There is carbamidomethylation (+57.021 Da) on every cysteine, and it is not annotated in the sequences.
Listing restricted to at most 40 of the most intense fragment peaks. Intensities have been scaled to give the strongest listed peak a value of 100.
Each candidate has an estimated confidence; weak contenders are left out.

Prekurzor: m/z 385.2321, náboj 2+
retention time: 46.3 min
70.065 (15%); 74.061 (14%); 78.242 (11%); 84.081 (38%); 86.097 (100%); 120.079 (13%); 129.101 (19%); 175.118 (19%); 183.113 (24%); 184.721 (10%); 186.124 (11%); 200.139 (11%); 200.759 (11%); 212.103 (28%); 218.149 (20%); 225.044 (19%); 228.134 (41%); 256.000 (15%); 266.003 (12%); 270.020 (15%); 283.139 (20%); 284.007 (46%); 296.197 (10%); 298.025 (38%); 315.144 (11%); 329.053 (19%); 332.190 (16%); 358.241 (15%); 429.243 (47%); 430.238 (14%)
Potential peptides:
1. LNIPNAK (prob. 95%)
Modified residues: none
Molecular formula: C34H60N10O10
Matched intensity: 48%
Bond coverage: 4 of 6
Protein match: Membrane protein, putative (SPD_1426, A0A0H2ZNB1)
Location: 156-162
Stretches of unproven order: L1-N2, A6-K7
Fragment ions:
immonium P 70.065
immonium K-NH3 84.081
immonium L/I 86.097
y1-H2O 129.101
a2 200.139
y2 218.149
b2 228.134
int PNA 283.139
y3 332.190
y4 429.243

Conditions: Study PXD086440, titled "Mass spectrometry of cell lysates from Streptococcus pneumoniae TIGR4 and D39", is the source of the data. The study covers Streptococcus pneumoniae TIGR4 and Streptococcus pneumoniae D39. Peptides were produced with trypsin as the protease. Measurements were performed with Q Exactive HF as the instrument.